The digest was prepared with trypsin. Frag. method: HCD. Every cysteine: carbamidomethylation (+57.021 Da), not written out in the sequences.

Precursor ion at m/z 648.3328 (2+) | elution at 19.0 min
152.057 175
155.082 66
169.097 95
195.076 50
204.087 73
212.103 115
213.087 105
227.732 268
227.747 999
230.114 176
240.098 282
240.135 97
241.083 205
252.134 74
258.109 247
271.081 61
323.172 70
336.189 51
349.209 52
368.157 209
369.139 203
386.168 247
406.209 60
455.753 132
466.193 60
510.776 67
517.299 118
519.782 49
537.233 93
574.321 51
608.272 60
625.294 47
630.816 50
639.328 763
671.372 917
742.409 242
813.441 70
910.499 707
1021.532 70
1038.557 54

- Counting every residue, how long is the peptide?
  Length: 13 residues.

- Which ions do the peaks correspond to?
  349.209: y3 +TTK
517.299: y5 +PA
574.321: y6 +G
671.372: y7 +P
336.189: y7^2
742.409: y8 +A
813.441: y9 +A
910.499: y10 +P
455.753: y10^2
1038.557: y11 +Q
519.782: y11^2
258.109: b2 +QE
386.168: b3 +Q
625.294: b6 +PAA
1021.532: y11-NH3
510.776: y11-H2O^2
240.098: b2-H2O
241.083: b2-NH3
368.157: b3-H2O
369.139: b3-NH3
466.193: b4-NH3
537.233: b5-NH3
608.272: b6-NH3
230.114: a2
639.328: prec-H2O^2
155.082: PG internal
169.097: PA internal
240.135: PAA internal
252.134: PGP internal
323.172: APGP internal

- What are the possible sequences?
  1. QEQPAAPGPATTK - 99%